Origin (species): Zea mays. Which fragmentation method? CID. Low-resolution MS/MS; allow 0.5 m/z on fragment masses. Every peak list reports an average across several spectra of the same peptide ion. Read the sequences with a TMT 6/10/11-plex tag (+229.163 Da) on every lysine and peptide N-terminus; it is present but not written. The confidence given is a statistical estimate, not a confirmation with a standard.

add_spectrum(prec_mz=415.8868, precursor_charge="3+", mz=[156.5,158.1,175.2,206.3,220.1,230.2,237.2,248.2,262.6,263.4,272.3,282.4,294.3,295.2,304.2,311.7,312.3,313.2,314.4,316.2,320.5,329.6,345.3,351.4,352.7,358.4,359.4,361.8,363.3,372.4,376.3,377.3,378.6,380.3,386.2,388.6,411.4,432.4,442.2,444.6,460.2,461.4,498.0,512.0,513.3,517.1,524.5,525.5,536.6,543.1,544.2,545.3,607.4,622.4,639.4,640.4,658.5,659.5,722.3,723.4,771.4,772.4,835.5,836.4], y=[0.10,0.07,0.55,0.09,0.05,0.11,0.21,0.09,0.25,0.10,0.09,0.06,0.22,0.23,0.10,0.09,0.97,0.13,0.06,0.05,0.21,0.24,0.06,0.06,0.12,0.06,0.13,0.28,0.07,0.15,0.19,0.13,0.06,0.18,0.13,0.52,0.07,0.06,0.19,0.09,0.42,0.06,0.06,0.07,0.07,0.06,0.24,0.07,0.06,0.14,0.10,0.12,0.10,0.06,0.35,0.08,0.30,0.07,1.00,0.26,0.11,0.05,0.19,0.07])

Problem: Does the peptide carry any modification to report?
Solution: Yes. Modification(s): oxidation on M3.

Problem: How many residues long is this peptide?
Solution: 8 residues long.

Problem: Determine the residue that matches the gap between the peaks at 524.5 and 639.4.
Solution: It works out to 114.9, which fits aspartate (D) (residue mass 115.0).

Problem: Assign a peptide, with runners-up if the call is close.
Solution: {"ETM[+15.9949]DLVHR": "99%"}

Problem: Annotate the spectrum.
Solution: 175.2 is y1+ | 312.3 is y2+ | 411.4 is y3+ | 206.3 is y3++ | 524.5 is y4+ | 639.4 is y5+ | 320.5 is y5++ | 444.6 is y7++ | 359.4 is b1+ | 460.2 is b2+ | 607.4 is b3+ | 722.3 is b4+ | 361.8 is b4++ | 835.5 is b5+ | 622.4 is y5-NH3+ | 352.7 is b4-H2O++ | 432.4 is a2+ | 461.4 is b2+ iso1 | 525.5 is y4+ iso1 | 640.4 is y5+ iso1 | 723.4 is b4+ iso1 | 836.4 is b5+ iso1

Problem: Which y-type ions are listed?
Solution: y1, y2, y3, y4, y5 and y7.

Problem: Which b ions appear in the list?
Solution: b1, b2, b3, b4 and b5.